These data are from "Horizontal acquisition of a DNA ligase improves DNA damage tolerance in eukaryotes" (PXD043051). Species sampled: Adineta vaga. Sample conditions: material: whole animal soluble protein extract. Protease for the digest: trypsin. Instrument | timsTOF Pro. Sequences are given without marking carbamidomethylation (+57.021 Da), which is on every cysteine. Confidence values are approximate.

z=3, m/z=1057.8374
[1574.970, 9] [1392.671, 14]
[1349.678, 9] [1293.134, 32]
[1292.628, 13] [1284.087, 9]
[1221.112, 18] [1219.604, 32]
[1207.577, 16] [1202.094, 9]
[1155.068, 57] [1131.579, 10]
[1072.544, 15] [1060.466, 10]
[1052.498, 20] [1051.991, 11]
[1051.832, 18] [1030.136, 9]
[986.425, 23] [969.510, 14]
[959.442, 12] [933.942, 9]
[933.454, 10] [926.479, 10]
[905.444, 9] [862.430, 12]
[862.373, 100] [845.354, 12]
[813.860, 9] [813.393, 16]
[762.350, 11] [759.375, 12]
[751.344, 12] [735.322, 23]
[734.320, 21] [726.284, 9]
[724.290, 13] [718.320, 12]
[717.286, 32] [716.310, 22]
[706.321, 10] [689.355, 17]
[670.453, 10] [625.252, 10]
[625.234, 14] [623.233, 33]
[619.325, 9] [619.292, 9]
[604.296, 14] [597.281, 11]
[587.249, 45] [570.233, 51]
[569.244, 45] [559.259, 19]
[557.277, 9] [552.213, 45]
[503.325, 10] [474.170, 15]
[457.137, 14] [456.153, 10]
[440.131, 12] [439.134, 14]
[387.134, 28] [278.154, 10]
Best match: CPESLFQPSFLGMEVAGIHETTFNSIMK as its M+1 isotope
Confidence in the match: 55%
Alternatives: CPESLFQ[Deamidated]PSFLGMEVAGIHETTFNSIMK (25%)
Marked peaks, assuming the first: {"b7": 862.373, "y21++": 1155.068, "b5-H2O": 569.244, "b5": 587.249, "y23++ 13C": 1293.134, "b3": 387.134, "b6 13C": 735.322, "b6-H2O": 716.310, "b6": 734.320, "y9-H2O": 1052.498, "a5": 559.259, "prec-NH3+++": 1051.832, "y12++": 689.355, "y10": 1207.577, "b4": 474.170, "y10++": 604.296, "y25++": 1392.671, "y23++": 1292.628, "b7-NH3": 845.354, "b8": 959.442, "y2": 278.154, "b4-H2O": 456.153, "a6": 706.321}